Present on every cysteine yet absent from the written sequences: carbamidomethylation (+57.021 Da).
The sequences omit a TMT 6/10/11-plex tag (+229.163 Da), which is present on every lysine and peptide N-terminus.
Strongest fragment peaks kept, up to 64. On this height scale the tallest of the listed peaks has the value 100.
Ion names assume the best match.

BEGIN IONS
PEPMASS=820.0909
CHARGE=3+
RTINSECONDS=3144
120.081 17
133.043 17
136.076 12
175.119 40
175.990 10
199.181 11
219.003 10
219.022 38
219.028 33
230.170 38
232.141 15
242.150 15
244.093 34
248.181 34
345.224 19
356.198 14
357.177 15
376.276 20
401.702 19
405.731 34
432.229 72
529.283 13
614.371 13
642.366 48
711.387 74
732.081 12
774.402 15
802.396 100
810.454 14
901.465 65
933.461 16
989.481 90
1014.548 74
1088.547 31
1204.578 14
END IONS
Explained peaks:
- 175.119: y1
- 232.141: y2
- 345.224: y3
- 989.481: y10
- 1088.547: y11
- 432.229: b2
- 529.283: b3
- 642.366: b4
- 802.396: b5
- 901.465: b6
- 1014.548: b7
- 614.371: a4
- 774.402: a5
- 242.150: internal LQ
- 244.093: internal QD
- 357.177: internal LQD
- 133.043: imm(C(cam))
- 230.170: tag ion
Best candidate: SDPLCVLLQDVGGGSWAELGR
ID confidence: 0.99
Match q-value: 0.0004 | Source protein: Copine-1 (CPNE1, Q99829) | Protein positions: 26-46 | Taxon: Homo sapiens | Precursor neutral mass: 2457.251 Da | Residues whose order the peaks leave open: S1-D2, L8-D10, G12-E18

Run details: Material from Homo sapiens was analysed. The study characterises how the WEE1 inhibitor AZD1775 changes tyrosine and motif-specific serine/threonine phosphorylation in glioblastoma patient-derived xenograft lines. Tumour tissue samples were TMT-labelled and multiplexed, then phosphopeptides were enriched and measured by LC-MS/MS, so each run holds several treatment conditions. The peptides result from digestion with trypsin. Fragmentation method: HCD.